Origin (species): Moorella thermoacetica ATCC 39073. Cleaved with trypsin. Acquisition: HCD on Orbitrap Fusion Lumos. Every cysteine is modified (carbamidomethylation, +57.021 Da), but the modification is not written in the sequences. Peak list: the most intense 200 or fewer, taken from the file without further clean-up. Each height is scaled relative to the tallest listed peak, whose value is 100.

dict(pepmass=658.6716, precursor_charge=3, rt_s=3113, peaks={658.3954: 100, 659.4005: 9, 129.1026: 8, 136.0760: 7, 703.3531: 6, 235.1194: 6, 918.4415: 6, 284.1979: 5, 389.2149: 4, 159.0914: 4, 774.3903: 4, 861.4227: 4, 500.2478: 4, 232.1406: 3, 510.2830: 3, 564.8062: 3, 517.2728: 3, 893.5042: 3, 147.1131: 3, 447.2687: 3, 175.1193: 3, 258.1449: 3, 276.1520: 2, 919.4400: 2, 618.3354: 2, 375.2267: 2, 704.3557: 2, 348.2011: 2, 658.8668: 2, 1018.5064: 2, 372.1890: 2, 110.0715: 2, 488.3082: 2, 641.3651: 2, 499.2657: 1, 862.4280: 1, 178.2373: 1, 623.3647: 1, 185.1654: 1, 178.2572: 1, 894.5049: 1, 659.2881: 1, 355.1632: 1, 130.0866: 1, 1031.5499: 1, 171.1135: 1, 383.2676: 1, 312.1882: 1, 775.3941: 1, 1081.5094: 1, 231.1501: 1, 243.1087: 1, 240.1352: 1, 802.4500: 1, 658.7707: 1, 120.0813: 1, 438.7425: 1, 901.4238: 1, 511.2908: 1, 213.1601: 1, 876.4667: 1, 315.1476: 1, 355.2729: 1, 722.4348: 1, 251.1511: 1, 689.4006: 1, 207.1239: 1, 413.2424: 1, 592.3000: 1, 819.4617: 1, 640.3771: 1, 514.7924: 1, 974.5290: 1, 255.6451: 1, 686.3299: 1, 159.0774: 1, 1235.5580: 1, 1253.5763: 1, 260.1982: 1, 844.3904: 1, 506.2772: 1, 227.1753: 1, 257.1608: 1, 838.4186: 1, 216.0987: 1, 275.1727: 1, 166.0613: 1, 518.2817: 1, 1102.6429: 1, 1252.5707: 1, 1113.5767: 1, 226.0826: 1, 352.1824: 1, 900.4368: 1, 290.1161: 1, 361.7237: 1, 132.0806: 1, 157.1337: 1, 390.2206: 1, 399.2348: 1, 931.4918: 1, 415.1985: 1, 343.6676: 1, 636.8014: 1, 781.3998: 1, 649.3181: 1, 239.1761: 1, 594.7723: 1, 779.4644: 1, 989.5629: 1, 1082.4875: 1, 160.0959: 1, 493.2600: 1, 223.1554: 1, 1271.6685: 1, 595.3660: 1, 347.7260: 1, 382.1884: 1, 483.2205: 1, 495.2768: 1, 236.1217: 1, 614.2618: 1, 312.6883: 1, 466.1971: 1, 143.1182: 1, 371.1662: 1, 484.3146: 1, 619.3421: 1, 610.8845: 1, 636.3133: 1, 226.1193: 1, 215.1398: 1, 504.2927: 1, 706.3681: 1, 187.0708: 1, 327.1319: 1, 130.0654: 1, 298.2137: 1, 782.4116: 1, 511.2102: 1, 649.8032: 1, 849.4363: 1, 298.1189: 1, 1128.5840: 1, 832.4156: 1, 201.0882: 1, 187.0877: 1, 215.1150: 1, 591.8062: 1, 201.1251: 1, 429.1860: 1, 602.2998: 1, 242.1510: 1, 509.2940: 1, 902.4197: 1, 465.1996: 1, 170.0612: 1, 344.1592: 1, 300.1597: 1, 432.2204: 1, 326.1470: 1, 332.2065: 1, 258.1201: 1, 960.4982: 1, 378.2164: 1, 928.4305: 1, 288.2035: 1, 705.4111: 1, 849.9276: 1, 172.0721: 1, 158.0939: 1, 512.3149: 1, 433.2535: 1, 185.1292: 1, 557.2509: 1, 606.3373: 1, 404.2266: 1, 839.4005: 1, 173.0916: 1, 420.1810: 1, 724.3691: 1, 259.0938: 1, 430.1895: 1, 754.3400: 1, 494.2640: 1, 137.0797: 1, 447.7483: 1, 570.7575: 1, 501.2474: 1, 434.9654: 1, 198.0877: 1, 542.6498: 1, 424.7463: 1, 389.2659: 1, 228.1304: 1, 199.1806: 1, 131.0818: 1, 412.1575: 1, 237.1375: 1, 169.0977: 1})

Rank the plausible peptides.
KFPHLVGNYGSAWQNQK (prob. 99%)

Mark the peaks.
147.11,y1
275.17,y2
389.21,y3
517.27,y4
703.35,y5
352.18,y5²⁺
774.39,y6
861.42,y7
918.44,y8
1081.51,y9
1252.57,y11
849.93,y15²⁺
510.28,b4
255.65,b4²⁺
623.36,b5
312.19,b5²⁺
722.43,b6
361.72,b6²⁺
779.46,b7
893.50,b8
1113.58,b10
129.10,y1-H2O
130.09,y1-NH3
257.16,y2-H2O
258.14,y2-NH3
372.19,y3-NH3
499.27,y4-H2O
500.25,y4-NH3
686.33,y5-NH3
343.67,y5-NH3²⁺
844.39,y7-NH3
900.44,y8-H2O
901.42,y8-NH3
1235.56,y11-NH3
493.26,b4-NH3
606.34,b5-NH3
705.41,b6-NH3
876.47,b8-NH3
438.74,b8-NH3²⁺
591.81,b11-H2O²⁺
592.30,b11-NH3²⁺
131.08,internal-SA-CO
159.08,internal-SA
172.07,internal-GN
185.17,internal-LV-CO
198.09,internal-GSA-H2O
207.12,internal-PH-CO
213.16,internal-LV
215.12,internal-QN-CO
216.10,internal-GSA
223.16,internal-HL-CO
235.12,internal-PH
243.11,internal-QN
251.15,internal-HL
315.15,internal-WQ
348.20,internal-PHL
371.17,internal-QNQ
382.19,internal-FPH
429.19,internal-WQN
447.27,internal-PHLV
504.29,internal-PHLVG
557.25,internal-WQNQ
618.34,internal-PHLVGN
110.07,Imm-H
120.08,Imm-F
136.08,Imm-Y
159.09,Imm-W
137.08,Imm-Y M+1
160.10,Imm-W M+1
236.12,internal-PH M+1
312.69,b5²⁺ M+1
390.22,y3 M+1
494.26,b4-NH3 M+1
501.25,y4-NH3 M+1
511.29,b4 M+1
619.34,internal-PHLVGN M+1
704.36,y5 M+1
775.39,y6 M+1
862.43,y7 M+1
894.50,b8 M+1
902.42,y8-NH3 M+1
919.44,y8 M+1
1253.58,y11 M+1

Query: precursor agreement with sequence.
A theoretical m/z of 658.6709 puts the error at +1.1 ppm.

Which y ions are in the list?
y1, y2, y3, y4, y5, y6, y7, y8, y9, y11 and y15.

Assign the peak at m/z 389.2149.
Ion y3 is the peak at m/z 389.2149: the last 3 residues (NQK), charge 1+.

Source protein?
Hydroxylamine reductase (hcp, Q2RM63), residues 165 to 181 (shared; other genes: 1).